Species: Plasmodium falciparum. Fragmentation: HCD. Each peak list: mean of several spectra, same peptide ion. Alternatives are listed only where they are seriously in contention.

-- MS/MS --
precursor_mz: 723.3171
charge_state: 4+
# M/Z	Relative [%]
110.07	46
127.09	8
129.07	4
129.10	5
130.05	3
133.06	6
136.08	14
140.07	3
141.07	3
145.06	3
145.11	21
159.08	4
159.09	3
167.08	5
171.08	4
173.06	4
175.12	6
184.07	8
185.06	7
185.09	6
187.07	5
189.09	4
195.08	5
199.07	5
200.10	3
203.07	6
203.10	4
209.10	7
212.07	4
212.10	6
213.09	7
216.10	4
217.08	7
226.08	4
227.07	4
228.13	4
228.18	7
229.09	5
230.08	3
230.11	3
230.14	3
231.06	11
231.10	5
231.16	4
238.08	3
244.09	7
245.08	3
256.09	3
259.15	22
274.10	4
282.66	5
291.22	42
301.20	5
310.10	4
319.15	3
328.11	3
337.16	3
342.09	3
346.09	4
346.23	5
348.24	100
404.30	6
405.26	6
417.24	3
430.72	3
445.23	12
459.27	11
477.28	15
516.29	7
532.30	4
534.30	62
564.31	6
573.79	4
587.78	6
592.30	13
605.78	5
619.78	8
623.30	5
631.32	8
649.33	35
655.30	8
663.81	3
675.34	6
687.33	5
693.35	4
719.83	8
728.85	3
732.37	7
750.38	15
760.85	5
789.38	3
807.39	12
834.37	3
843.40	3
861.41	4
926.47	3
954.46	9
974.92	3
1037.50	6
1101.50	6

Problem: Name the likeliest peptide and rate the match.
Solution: [+144.1021]-NWFTNFM[+15.9949]HAQTEDDDQTDGEGK[+144.1021]
Assignment confidence: near certain
Not ruled out: none close

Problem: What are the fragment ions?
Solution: 291.22: y1, 348.24: y2, 477.28: y3, 534.30: y4, 649.33: y5, 750.38: y6, 259.15: b1, 445.23: b2, 592.30: b3, 693.35: b4, 807.39: b5, 954.46: b6, 1101.50: b7, 619.78: b8++, 655.30: b9++, 834.37: b12++, 459.27: y3-H2O, 230.14: y3-H2O++, 516.29: y4-H2O, 631.32: y5-H2O, 732.37: y6-H2O, 861.41: y7-NH3, 430.72: y7-H2O++, 675.34: b4-H2O, 789.38: b5-H2O, 1037.50: b7-CH4SO, 760.85: b11-H2O++, 231.16: a1, 417.24: a2, 564.31: a3, 926.47: a6, 145.06: int(DG-CO), 159.08: int(GE-CO), 173.06: int(DG), 187.07: int(GE), 189.09: int(TD-CO), 199.07: int(TD-H2O), 200.10: int(AQ), 203.07: int(DD-CO), 203.10: int(TE-CO), 209.10: int(HA), 212.10: int(QT-H2O), 213.09: int(TE-H2O), 216.10: int(TN), 217.08: int(TD), 227.07: int(ED-H2O), 230.11: int(QT), 231.06: int(DD), 231.10: int(TE), 244.09: int(DQ), 245.08: int(ED), 256.09: int(TDG-H2O), 274.10: int(TDG), 337.16: int(HAQ), 346.09: int(DDD), 110.07: immonium H, 159.09: immonium W, 145.11: whole tag

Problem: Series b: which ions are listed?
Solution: b1, b2, b3, b4, b5, b6, b7, b8, b9 and b12.